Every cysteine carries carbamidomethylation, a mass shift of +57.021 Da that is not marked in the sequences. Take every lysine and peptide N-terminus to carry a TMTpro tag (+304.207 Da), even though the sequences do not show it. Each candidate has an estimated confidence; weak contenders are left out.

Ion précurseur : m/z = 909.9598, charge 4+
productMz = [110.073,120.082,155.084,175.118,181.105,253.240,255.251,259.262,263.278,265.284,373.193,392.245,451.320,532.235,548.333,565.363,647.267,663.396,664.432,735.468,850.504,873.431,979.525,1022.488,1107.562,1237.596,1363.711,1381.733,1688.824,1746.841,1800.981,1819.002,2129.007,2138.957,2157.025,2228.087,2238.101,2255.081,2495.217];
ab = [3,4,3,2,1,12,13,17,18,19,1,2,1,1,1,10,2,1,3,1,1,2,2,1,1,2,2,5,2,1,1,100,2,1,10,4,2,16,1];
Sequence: SASIDSNQEPFAHGAPENVPGTFEDAVNK (fairly high, 90%)
PTMs: only the fixed ones
Formula: C146[13C]14H244N38[15N]4O54
Calculated monoisotopic mass: 3635.7989 Da
Backbone bonds with an ion: 13 of 28
Protein's organism: Cricetulus griseus
Precursor neutral mass: 3635.810 Da
Fragment assignments:
451.320  y1 +K
565.363  y2 +N
664.432  y3 +V
735.468  y4 +A
850.504  y5 +D
979.525  y6 +E
1381.733  y10
392.245  b1 +S
663.396  b4 +ASI
1107.562  b8
1688.824  b13
873.431  b14²⁺ +G
2157.025  b18
548.333  y2-NH3
1363.711  y10-H2O
2238.101  b19-H2O
110.073  H immonium
120.082  F immonium

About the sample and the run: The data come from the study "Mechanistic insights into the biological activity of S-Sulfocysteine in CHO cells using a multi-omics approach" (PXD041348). In terms of species, the sample is from Cricetulus griseus. Recorded for this sample: run type: fraction series; strain: CHO-K1 GS; material: cells; extract: tryptic peptides, high pH reversed-phase fraction; fraction: fraction 2. Cleavage enzyme: trypsin. Data were collected on timsTOF Pro.